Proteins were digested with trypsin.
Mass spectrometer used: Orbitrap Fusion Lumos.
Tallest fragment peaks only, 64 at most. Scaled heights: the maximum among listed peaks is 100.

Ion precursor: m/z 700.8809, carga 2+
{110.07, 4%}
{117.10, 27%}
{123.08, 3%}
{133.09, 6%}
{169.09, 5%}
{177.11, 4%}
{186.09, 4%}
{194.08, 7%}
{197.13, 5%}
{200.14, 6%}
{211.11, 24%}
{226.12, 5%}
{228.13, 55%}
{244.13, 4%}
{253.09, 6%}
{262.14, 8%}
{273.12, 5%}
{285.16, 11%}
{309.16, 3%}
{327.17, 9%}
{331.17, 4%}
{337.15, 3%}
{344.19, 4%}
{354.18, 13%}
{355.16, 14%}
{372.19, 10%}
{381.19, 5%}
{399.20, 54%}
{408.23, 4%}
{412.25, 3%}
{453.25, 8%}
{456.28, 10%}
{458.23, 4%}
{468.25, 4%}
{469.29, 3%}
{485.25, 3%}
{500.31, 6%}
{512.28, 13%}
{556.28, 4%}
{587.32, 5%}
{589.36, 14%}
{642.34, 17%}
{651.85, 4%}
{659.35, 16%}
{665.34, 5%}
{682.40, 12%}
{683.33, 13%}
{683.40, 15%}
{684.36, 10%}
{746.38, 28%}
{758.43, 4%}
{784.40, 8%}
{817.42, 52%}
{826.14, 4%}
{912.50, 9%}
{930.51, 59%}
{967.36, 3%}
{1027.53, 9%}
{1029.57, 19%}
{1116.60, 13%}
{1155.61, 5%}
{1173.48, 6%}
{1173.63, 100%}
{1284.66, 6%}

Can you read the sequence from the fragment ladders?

The uncharged mass of the precursor at m/z 700.8809 (2+) is 1399.747 Da.

For the y series, read from the C-terminus and start from water plus a proton (19.018):
y2 262.14: +243.12 = possibly D + K, or R + S
y3 399.20: +137.06 = H
y4 512.28: +113.08 = L/I
y5 659.35: +147.07 = F
y6 746.38: +87.03 = S
y7 817.42: +71.04 = A
y8 930.51: +113.09 = L/I
y9 1029.57: +99.06 = V
y10 1116.60: +87.03 = S
y11 1173.63: +57.03 = G
Remaining mass between the last y ion and MH+: 227.12 = possibly A + R, or L/I + N, or Q + V

b ions read from the N-terminal end; the starting point is a proton (1.007):
b2 228.13: +227.12 = possibly A + R, or L/I + N, or Q + V
b3 285.16: +57.03 = G
b4 372.19: +87.03 = S

Together the steps give <227.12>GSVLASFLH<243.12>, with each open stretch written as its mass. Each L may be isoleucine.

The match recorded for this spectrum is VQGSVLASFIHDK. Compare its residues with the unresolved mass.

227.12 = VQ (calculated 227.127)
243.12 = DK (calculated 243.122)
Calculated mass 1399.746 Da; observed 1399.747 Da.

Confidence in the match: confident
Explained peaks:
- 1173.63: y11
- 930.51: y8
- 228.13: b2
- 399.20: y3
- 817.42: y7
- 746.38: y6
- 211.11: b2-NH3
- 1029.57: y9
- 642.34: y12-H2O++
- 659.35: y5
- 355.16: b4-NH3
- 1116.60: y10
- 512.28: y4
- 354.18: b4-H2O
- 285.16: b3
- 372.19: b4
- 912.50: y8-H2O
- 262.14: y2
- 453.25: b5-H2O
- 253.09: internal HD
- 1284.66: y12-NH3
- 200.14: a2
- 273.12: internal QGS
- 587.32: y11++
- 1155.61: y11-H2O
- 381.19: y3-H2O
- 344.19: a4
- 186.09: internal QG
- 110.07: imm H
- 244.13: y2-H2O
- 485.25: internal SFIH